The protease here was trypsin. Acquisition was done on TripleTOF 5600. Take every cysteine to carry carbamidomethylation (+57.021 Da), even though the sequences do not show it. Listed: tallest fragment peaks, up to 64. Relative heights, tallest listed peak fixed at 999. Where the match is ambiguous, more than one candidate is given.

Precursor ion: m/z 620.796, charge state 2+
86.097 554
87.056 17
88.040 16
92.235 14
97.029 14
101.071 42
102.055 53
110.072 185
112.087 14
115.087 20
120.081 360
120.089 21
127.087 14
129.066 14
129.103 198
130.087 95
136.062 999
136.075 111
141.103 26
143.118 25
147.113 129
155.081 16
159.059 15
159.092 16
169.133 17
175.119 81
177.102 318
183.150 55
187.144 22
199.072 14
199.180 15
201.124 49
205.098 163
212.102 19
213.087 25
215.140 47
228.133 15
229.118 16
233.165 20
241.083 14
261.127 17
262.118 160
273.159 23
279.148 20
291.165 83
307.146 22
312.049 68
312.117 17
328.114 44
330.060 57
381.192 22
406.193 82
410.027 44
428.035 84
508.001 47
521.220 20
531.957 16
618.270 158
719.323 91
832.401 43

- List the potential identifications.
  GFGFITPDDGSK (confident)

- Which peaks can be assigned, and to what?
  imm(L/I)	86.097
imm(D)	88.040
imm(F)	120.081
y1-H2O	129.103
y1-NH3	130.087
y1	147.113
a2	177.102
internal IT-CO	187.144
b2	205.098
internal PD	213.087
internal IT	215.140
b3	262.118
y3-H2O	273.159
y3	291.165
internal PDD	328.114
y4	406.193
y5	521.220
y6	618.270
y7	719.323
y8	832.401

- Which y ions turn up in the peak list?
  y1, y3, y4, y5, y6, y7 and y8.

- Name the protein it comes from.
  Cold shock protein 7.4, transcriptional activator of hns (cspA, A6TFH1), residues 17 to 28.